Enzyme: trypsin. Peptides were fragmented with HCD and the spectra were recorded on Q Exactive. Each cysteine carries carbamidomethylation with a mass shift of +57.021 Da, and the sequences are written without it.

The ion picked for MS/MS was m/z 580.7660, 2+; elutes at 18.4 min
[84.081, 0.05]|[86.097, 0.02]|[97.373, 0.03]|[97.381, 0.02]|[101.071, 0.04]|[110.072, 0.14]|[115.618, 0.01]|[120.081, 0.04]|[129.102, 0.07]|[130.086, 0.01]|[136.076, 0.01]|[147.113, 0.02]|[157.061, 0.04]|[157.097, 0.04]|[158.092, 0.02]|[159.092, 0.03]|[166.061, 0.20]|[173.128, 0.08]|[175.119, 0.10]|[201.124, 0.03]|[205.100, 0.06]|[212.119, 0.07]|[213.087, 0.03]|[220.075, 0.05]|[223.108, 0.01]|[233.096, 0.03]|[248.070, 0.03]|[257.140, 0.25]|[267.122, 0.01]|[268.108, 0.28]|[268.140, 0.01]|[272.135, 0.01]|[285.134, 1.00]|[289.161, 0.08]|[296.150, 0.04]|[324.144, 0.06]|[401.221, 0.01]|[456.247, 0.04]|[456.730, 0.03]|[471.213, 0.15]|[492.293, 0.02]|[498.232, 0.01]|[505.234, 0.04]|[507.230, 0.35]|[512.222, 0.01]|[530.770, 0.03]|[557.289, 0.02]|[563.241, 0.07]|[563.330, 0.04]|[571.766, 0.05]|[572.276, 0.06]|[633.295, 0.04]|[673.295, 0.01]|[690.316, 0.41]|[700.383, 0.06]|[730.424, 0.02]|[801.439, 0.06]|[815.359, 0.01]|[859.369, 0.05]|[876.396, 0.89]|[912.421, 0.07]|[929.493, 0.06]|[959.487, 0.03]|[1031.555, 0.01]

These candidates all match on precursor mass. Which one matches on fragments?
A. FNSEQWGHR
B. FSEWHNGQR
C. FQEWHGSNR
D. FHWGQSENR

It is D, FHWGQSENR.

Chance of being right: 99%
Fragment annotation: 285.134 b2; 876.396 y7; 690.316 y6; 507.230 y8^2+; 257.140 a2; 471.213 b3; 110.072 H immonium; 175.119 y1; 289.161 y2; 324.144 internal-HW; 859.369 y7-NH3; 633.295 y5; 505.234 y4; 120.081 F immonium; 101.071 Q immonium; 296.150 internal-HW-CO; 159.092 W immonium; 158.092 y1-NH3; 272.135 y2-NH3; 673.295 y6-NH3; 267.122 b2-H2O
Further peaks fit a co-eluting peptide: TMQTHAAVFR, 2+, precursor 581.29. Ions: 233.096 b2; 492.293 y4; 563.330 y5; 700.383 y6; 801.439 y7; 929.493 y8